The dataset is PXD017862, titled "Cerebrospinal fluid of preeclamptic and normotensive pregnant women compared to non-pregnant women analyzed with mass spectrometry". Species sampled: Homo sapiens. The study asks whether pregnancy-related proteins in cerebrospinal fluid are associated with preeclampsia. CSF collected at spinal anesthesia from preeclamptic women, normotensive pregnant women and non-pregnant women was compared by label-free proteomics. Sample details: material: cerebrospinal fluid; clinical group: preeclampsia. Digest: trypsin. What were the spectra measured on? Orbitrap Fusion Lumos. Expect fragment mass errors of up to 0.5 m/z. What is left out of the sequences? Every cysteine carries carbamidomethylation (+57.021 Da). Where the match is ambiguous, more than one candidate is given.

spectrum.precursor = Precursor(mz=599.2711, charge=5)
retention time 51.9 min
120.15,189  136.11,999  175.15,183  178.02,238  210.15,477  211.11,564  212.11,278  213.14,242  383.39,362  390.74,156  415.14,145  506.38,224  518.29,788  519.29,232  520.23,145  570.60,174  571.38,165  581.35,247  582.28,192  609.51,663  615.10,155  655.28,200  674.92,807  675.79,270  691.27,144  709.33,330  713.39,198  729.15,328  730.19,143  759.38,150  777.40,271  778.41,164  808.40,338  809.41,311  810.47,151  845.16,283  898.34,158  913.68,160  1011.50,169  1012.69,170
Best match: NYHMYVYPVHWQFSELDQHPMDR, probability 99%
Modified residues: none; Elemental formula: C137H186N36O37S2; Precursor error: -1.0 ppm; Matched intensity: 60%; Bond coverage: 12 of 22; Source protein: SPARC-like protein 1 (SPARCL1, Q14515); Taxon: Homo sapiens; Order not shown by the fragments: N1-H3, M4-Y5, P8-V9, W11-E15, D17-Q18, M21-D22
Fragment matches: 175.15 is y1+; 211.11 is y3++; 518.29 is y4+; 655.28 is y5+; 898.34 is y7+; 1011.50 is y8+; 506.38 is y8++; 845.16 is y13++; 913.68 is y14++; 609.51 is y14+++; 674.92 is y16+++; 729.15 is y17+++; 415.14 is b3+; 709.33 is b5+; 808.40 is b6+; 691.27 is b5-H2O+; 120.15 is Imm-F; 136.11 is Imm-Y; 519.29 is y4+ iso1